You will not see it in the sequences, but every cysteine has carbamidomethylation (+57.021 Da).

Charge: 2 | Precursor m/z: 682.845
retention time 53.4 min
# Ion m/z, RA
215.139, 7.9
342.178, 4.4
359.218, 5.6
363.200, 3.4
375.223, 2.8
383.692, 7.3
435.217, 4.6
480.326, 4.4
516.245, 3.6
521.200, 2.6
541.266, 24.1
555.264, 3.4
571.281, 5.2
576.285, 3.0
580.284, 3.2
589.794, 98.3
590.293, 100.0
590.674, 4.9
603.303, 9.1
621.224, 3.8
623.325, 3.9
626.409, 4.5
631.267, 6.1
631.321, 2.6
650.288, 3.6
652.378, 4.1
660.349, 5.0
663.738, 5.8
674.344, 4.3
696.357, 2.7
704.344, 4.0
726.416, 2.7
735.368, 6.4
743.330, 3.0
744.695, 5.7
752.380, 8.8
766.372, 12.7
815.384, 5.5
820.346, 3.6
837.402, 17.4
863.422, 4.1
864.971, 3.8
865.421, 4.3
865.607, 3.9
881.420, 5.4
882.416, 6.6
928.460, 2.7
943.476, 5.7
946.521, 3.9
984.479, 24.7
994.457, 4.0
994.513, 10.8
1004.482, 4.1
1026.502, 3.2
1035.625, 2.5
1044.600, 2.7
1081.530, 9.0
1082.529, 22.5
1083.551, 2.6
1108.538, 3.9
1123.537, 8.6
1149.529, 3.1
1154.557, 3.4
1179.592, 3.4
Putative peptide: SVPPFAYEDIAR
Probability: 0.99
Other candidates: n/a
Modifications: none | Formula: C63H93N15O19 | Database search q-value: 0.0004 | Protein: GDH/6PGL endoplasmic bifunctional protein (H6PD, O95479) | Location: 143-154 | Organism: Homo sapiens | Precursor neutral mass: 1363.675 Da | Order taken from the database: S1-V2, E8-R12
Matched peaks:
m/z 603.303: y5
m/z 766.372: y6
m/z 383.692: y6²⁺
m/z 837.402: y7
m/z 984.479: y8
m/z 1081.530: y9
m/z 541.266: y9²⁺
m/z 589.794: y10²⁺
m/z 363.200: b4-H2O
m/z 674.344: parent-NH3²⁺
m/z 342.178: PPF internal
m/z 590.293: y10²⁺ isotope

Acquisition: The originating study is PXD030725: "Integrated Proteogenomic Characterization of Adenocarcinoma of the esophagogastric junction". The sample is from Homo sapiens. Conditions of this sample: material: esophagogastric junction tissue. Peptides were produced with trypsin as the protease. Spectra were acquired on autoflex.